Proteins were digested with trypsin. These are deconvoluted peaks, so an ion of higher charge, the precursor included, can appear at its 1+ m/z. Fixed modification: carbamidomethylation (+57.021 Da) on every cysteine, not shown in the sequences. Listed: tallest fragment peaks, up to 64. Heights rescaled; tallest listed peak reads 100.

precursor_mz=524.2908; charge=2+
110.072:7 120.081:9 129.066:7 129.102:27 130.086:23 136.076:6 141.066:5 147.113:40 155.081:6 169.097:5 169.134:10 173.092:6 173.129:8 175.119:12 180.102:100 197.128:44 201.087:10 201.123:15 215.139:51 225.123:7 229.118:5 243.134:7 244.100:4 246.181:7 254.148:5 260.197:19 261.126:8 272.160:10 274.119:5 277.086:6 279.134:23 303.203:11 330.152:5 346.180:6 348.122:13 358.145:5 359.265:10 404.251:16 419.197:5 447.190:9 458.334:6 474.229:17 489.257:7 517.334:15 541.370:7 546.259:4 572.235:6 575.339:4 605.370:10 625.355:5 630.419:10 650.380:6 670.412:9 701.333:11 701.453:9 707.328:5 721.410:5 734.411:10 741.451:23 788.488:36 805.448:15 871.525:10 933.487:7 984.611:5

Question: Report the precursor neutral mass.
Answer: M = (m/z − 1.00728) × 2 = 1046.567 Da.

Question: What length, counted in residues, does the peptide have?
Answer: 9 residues in total.

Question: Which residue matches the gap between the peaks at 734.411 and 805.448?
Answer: Between the peaks lies a gap of 71.037, matching alanine (A), for which the residue mass is 71.037.

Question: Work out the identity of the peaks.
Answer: y1-H2O = 129.102; y1-NH3 = 130.086; y1 = 147.113; a2 = 215.139; b2-H2O = 225.123; b2 = 243.134; y2 = 260.197; internal M(ox)VV = 346.180; internal AEM(ox) = 348.122; y3 = 359.265; internal AEM(ox)V = 447.190; y4 = 458.334; y5-CH4SO = 541.370; b5-H2O = 572.235; y5 = 605.370; y6-CH4SO = 670.412; y6 = 734.411; y7-CH4SO = 741.451; y7 = 805.448

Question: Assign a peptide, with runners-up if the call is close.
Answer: {"ELAEM(ox)VVLK": 0.99}

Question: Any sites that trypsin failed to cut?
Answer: Zero missed sites.

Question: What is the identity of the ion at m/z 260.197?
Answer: m/z 260.197: y2, the last 2 residues (LK), charge 1+.